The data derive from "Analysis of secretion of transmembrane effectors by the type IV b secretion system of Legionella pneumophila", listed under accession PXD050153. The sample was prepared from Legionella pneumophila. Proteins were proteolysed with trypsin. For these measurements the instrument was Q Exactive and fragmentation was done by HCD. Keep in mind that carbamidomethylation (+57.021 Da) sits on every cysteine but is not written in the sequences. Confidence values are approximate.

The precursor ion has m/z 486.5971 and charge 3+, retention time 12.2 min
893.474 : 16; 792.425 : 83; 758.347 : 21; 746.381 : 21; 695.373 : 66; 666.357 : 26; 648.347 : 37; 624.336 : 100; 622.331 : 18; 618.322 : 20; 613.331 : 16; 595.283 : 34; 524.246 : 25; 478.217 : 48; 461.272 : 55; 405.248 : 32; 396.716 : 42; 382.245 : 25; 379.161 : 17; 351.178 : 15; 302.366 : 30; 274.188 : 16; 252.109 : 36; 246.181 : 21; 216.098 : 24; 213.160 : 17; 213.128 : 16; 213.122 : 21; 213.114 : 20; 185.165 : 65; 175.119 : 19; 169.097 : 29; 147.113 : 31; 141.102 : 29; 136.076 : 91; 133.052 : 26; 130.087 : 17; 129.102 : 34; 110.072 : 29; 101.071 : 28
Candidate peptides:
* IVNHTTPAYSQVK 0.99
Modified residues: none | Elemental formula: C65H104N18O20 | Mass error: +1.4 ppm | Bonds covered: 8 of 12 | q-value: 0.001 | Protein match: Lipoyl synthase (lipA, Q5ZXI6) | Taxon: Legionella pneumophila | Neutral mass: 1456.769 Da
Ion assignments:
624.34 y5
136.08 imm. Y
792.43 y7
695.37 y6
185.17 a2
461.27 y4
396.72 y7^2
648.35 b6-H2O
252.11 int. NH
129.10 y1-H2O
147.11 y1
169.10 int. PA
110.07 imm. H
141.10 int. PA-CO
101.07 imm. Q
666.36 b6
216.10 int. SQ
746.38 b7-NH3
246.18 y2
379.16 int. YSQ
130.09 y1-NH3
213.16 b2
893.47 y8
351.18 int. VNH